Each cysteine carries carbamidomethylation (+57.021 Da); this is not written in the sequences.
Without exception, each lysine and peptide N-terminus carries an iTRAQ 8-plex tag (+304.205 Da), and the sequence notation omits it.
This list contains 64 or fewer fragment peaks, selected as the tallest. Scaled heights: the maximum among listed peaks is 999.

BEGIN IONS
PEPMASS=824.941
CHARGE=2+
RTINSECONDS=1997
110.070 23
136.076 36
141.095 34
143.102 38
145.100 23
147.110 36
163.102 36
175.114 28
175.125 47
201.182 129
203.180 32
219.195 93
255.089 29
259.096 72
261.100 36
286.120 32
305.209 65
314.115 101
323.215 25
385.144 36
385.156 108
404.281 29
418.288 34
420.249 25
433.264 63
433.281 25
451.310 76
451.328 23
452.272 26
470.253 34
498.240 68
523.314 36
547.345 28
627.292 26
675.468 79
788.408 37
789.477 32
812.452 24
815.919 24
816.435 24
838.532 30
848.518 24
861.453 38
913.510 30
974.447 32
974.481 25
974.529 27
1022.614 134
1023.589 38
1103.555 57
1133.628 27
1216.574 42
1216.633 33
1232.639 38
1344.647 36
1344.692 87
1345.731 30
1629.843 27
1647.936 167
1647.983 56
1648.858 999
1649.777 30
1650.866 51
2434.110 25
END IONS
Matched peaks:
  175.114 y1 +R
  788.408 y6
  974.481 y8 +GE
  1216.574 y10 +LE
  433.264 b1 +Q
  861.453 b5
  974.529 b6 +L
  1232.639 b8 +EE
  1345.731 b9 +L
  815.919 parent-H2O^2+
  816.435 parent-NH3^2+
  1648.858 parent
  305.209 whole tag
ID: QLEGELEELER [very likely, 90%]
Molecular formula: C63[13C]7H117N18[15N]O26 | Calculated mass: 1647.8622 Da | Share of listed intensity explained: 37% | Bond coverage: 7 of 10 | Measured neutral mass: 1647.867 Da | Order not shown by the fragments: L2-E3, G4-E5

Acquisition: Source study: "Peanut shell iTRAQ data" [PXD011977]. organism=Arachis hypogaea. The digestion used trypsin. Which instrument? TripleTOF 5600.